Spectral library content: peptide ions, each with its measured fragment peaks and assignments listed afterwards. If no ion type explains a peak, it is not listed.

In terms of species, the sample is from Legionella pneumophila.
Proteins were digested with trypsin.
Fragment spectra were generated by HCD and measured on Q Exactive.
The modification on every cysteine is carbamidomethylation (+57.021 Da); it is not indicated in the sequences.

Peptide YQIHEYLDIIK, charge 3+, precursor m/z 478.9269
102.055	3	imm. E
110.072	12	imm. H
129.102	11	y1-H2O
130.086	14	y1-NH3
136.076	100	imm. Y
147.113	24	y1
187.144	7	y3++
201.123	13	int LD-CO
223.155	2	int IH-CO
229.118	3	int LD
251.150	7	int IH
260.197	10	y2
267.108	3	int HE
275.102	3	b2-NH3
292.129	9	b2
342.202	3	int LDI
362.182	5	int IHE-H2O
373.280	6	y3
380.192	3	int IHE
488.307	6	y4
515.782	14	y8++
572.323	4	y9++
601.392	6	y5
627.347	5	y10-H2O++
627.841	10	y10-NH3++
654.287	3	b5-NH3
671.314	3	b5
764.455	7	y6
893.497	10	y7
1030.557	4	y8
1062.489	5	b8
Assignment confidence: 99%

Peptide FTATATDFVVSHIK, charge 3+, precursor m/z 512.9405
110.072	7	imm. H
120.081	100	imm. F
129.102	4	y1-H2O
130.086	3	y1-NH3
145.097	15	int TA-CO
147.113	6	y1
155.081	10	int TA-H2O
173.092	16	int TA
221.128	28	a2
225.098	4	int SH
231.113	11	b2-H2O
249.123	12	b2
251.150	4	int HI
256.129	4	int TAT-H2O
260.197	5	y2
274.140	3	int TAT
302.150	4	b3-H2O
306.156	2	int VSH-H2O
324.166	8	int VSH
338.182	4	int SHI
345.176	2	int TATA
364.150	2	int TDF
389.167	2	int TATD
397.255	7	y3
437.251	5	int VSHI
474.235	2	b5-H2O
484.288	21	y4
565.346	2	y5-H2O
583.356	31	y5
682.425	15	y6
690.309	5	b7-H2O
708.320	5	b7
829.493	12	y7
837.378	3	b8-H2O
944.520	10	y8
1045.568	11	y9
1116.605	6	y10
1217.655	2	y11
Assignment confidence: 99%

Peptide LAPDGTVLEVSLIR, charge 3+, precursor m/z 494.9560
102.055	24	imm. E
157.134	34	a2
173.128	7	int TV-CO
175.119	43	y1
183.113	8	int TV-H2O
185.092	6	int PD-CO
185.128	29	b2
201.123	10	int TV
213.087	12	int PD
215.139	13	int LE-CO
243.134	22	int LE
270.108	13	int PDG
271.176	7	y2-NH3
288.203	37	y2
371.156	17	int PDGT
401.287	23	y3
470.225	19	int PDGTV
488.319	100	y4
537.266	9	b6-H2O
555.277	8	b6
583.309	15	int PDGTVL
587.387	81	y5
626.350	6	a7
636.335	16	b7-H2O
654.346	13	b7
698.420	10	y6-H2O
716.432	68	y6
829.514	30	y7
928.582	7	y8
1086.650	7	y10
Assignment confidence: 99%